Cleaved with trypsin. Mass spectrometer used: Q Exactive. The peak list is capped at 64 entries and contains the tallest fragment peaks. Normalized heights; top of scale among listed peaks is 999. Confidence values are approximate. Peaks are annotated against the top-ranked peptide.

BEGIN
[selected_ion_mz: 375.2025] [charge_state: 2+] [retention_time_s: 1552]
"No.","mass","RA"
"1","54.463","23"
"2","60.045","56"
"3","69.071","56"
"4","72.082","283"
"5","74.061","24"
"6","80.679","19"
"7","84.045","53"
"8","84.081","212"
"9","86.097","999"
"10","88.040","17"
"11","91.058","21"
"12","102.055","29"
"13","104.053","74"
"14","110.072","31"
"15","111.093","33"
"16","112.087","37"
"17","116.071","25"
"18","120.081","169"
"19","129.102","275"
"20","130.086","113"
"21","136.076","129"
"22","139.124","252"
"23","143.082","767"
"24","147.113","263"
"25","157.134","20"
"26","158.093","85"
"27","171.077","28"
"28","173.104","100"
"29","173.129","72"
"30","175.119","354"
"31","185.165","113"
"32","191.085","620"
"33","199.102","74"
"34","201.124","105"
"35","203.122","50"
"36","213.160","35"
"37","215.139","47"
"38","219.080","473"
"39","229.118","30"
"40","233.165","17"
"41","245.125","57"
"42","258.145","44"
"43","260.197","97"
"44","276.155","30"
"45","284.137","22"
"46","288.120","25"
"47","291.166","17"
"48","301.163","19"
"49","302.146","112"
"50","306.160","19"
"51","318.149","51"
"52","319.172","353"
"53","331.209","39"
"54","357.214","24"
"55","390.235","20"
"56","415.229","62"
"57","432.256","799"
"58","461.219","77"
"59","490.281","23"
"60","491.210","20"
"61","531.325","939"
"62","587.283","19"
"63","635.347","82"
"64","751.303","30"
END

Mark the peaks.
60.045 (a1); 72.082 (imm(V)); 86.097 (imm(L/I)); 104.053 (imm(M)); 112.087 (imm(R-NH3)); 158.093 (y1-NH3); 175.119 (y1); 185.165 (int(VI-CO)); 191.085 (a2); 213.160 (int(VI)); 219.080 (b2); 245.125 (y2-NH3); 258.145 (int(IGS)); 301.163 (y3-H2O); 302.146 (y3-NH3); 318.149 (b3); 319.172 (y3); 357.214 (int(VIGS)); 415.229 (y4-NH3); 432.256 (y4); 531.325 (y5)

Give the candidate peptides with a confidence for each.
SMVIGSR
Certainty: secure

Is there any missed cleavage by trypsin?
No missed cleavages.